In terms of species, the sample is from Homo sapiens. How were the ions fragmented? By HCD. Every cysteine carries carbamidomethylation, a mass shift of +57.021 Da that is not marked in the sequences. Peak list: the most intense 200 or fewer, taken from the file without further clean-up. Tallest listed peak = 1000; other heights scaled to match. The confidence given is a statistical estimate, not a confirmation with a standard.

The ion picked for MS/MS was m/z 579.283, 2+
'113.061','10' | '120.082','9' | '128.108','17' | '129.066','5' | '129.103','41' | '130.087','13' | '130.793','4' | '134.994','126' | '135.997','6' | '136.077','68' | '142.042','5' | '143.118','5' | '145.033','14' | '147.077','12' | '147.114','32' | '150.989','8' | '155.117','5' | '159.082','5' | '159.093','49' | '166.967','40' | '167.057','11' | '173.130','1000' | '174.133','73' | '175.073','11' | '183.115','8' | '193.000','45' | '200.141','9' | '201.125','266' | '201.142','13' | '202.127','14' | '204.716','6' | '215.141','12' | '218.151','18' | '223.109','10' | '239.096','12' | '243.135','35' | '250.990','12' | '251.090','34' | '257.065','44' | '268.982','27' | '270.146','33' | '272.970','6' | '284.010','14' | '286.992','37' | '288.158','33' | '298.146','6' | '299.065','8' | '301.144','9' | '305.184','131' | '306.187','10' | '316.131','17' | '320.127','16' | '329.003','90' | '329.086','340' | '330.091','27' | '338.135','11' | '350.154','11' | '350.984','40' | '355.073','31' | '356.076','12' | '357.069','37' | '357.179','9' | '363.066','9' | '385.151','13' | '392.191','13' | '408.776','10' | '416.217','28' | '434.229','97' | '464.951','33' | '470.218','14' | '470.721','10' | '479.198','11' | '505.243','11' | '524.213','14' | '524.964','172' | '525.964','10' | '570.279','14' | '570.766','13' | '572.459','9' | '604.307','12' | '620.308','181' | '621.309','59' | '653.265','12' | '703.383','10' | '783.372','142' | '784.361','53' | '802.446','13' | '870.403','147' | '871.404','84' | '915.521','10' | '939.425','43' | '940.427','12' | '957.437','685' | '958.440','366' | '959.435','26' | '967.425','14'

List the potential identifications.
1) SLSSYWESAK, 99%

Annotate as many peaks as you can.
147.114 [y1 +K], 218.151 [y2 +A], 305.184 [y3 +S], 434.229 [y4 +E], 620.308 [y5 +W], 783.372 [y6 +Y], 392.191 [y6^2+], 870.403 [y7 +S], 957.437 [y8 +S], 201.125 [b2 +SL], 288.158 [b3 +S], 129.103 [y1-18], 130.087 [y1-17], 200.141 [y2-18], 416.217 [y4-18], 939.425 [y8-18], 470.218 [y8-18^2+], 183.115 [b2-18], 270.146 [b3-18], 357.179 [b4-18], 173.130 [a2], 570.279 [precursor-18^2+], 570.766 [precursor-17^2+], 147.077 [internal-SS-28], 175.073 [internal-SS], 316.131 [internal-WE], 320.127 [internal-SSY-18], 338.135 [internal-SSY], 350.154 [internal-YW], 479.198 [internal-YWE], 524.213 [internal-SSYW], 136.077 [immonium Y], 159.093 [immonium W], 174.133 [a2 13C], 202.127 [b2 13C], 306.187 [y3 13C], 470.721 [y8-18^2+ 13C], 621.309 [y5 13C], 871.404 [y7 13C], 940.427 [y8-18 13C], 958.440 [y8 13C], 959.435 [y8 13C2]

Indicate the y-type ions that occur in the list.
y1, y2, y3, y4, y5, y6, y7 and y8.

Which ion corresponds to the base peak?
m/z: 173.130 | Ion: a2 | Description: the first 2 residues (SL), charge 1+, minus CO

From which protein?
Apolipoprotein C-II (APOC2, P02655), residues 43 to 52.